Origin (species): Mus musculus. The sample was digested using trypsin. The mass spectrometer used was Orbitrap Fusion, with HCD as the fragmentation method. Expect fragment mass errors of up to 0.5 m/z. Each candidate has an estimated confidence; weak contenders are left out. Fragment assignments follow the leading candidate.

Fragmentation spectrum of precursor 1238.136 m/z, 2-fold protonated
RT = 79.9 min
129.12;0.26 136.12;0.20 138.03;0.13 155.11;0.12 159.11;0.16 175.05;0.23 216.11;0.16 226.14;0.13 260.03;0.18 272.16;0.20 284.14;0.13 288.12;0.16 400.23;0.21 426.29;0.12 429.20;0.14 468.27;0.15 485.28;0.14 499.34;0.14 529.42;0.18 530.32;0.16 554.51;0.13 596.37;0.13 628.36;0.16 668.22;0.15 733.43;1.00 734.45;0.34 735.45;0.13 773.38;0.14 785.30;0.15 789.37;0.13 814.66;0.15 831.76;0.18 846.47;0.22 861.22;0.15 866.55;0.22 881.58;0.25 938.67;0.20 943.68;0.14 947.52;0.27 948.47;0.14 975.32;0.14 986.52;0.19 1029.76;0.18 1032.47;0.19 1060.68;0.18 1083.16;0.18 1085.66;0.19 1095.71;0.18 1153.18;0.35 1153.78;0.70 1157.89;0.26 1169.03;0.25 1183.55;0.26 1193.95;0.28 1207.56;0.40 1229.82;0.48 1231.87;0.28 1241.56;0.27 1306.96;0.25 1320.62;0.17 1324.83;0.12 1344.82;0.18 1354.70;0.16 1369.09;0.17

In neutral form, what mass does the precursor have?
The expression (m/z − 1.00728) × 2 evaluates to 2474.257 Da.

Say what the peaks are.
| m/z | ion |
|---|---|
| 733.43 | y6 |
| 1207.56 | y10 |
| 734.45 | y6 M+1 |
| 947.52 | y8 |
| 881.58 | y15^2+ |
| 175.05 | y1 |
| 846.47 | y7 |
| 400.23 | y3 |
| 272.16 | y2 |
| 1344.82 | y11 |
| 1060.68 | y9 |
| 785.30 | b8 |
| 468.27 | b5-H2O |
| 499.34 | y4 |
| 948.47 | y8 M+1 |
| 155.11 | b2 |

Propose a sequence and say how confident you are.
GPPFSDLASMQHFITLPHVQPR
P(correct): 99%
Alternatives: n/a